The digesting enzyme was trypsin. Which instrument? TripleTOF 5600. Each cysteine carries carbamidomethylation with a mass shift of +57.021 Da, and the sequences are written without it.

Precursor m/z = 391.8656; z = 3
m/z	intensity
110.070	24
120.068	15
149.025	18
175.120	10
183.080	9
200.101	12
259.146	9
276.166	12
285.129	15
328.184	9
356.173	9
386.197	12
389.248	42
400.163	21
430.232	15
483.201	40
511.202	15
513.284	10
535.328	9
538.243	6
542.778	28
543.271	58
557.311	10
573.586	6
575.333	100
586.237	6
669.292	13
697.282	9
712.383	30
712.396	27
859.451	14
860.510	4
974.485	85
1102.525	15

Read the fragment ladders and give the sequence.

For the precursor at m/z 391.8656 in charge state 3+, the neutral mass is 1172.575 Da.

y ladder from the C-terminus, baseline water + proton = 19.018:
y1 175.120: +156.102 = R
y2 276.166: +101.046 = T
y3 389.248: +113.082 = L/I
y4 575.333: +186.085 = W
y5 712.383: +137.050 = H
y6 859.451: +147.068 = F
y7 974.485: +115.034 = D
y8 1102.525: +128.040 = Q
Subtracting the last y ion from MH+: 71.06 = A

The spectrum matches AQDFHWLTR, whose calculated mass is 1172.573 Da. The steps do not tell L from I, so the letters chosen there are not shown by the ladders.

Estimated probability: 0.99
Explained peaks: 175.120: y1 | 276.166: y2 | 389.248: y3 | 575.333: y4 | 712.383: y5 | 859.451: y6 | 430.232: y6^2+ | 974.485: y7 | 1102.525: y8 | 200.101: b2 | 557.311: y4-H2O | 542.778: y8-H2O^2+ | 543.271: y8-NH3^2+ | 183.080: b2-NH3 | 586.237: int(DFHW) | 110.070: H immonium